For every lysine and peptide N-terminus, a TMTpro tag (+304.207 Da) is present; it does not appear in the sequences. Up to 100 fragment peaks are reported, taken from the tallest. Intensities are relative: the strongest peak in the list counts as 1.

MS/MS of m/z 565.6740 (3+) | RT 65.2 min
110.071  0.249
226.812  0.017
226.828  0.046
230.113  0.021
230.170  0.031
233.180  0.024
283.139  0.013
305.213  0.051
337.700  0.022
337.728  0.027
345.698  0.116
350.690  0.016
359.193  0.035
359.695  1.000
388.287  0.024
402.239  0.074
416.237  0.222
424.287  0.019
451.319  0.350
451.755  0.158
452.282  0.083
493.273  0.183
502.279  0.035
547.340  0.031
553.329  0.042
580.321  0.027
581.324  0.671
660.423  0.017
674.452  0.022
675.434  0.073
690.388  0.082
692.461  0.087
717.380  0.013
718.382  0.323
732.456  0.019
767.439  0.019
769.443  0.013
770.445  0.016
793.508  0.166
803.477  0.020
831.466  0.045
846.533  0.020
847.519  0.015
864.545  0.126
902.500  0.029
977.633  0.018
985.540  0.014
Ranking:
  FEHLATQLK	secure, 99%
Chemical formula: C66[13C]14H129N15[15N]4O20; Theoretical neutral mass: 1694.0012 Da; Mass error: -0.6 ppm; Matched intensity: 88%; Cleavages seen: 7 of 8; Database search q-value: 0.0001; Protein match: Uncharacterized protein (Bd3697, Q6MH60); Location: 46-54; Measured neutral mass: 1694.000 Da
Fragment matches: b3^2 at 359.695, b2 at 581.324, y1 at 451.319, b3 at 718.382, immonium H at 110.071, b4^2 at 416.237, b6-H2O^2 at 493.273, y4 at 793.508, b5^2 at 451.755, y5 at 864.545, y3 at 692.461, b1 at 452.282, a3 at 690.388, y3-NH3 at 675.434, cleaved tag at 305.213, b4 at 831.466, a2 at 553.329, b6^2 at 502.279, b5 at 902.500, y3-H2O at 674.452, int TQ at 230.113, a4 at 803.477, y5-H2O at 846.533, a1 at 424.287, y6 at 977.633, b3-H2O^2 at 350.690, y5-NH3 at 847.519, b6-H2O at 985.540

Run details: Sample from Bdellovibrio bacteriovorus HD100. Conditions of this sample: strain: HD100 and K-12 MG1655; material: cell pellet; genotype: wild type; medium: Ca/HEPES buffer. Proteins were digested with trypsin. Acquisition was done on Orbitrap Fusion Lumos.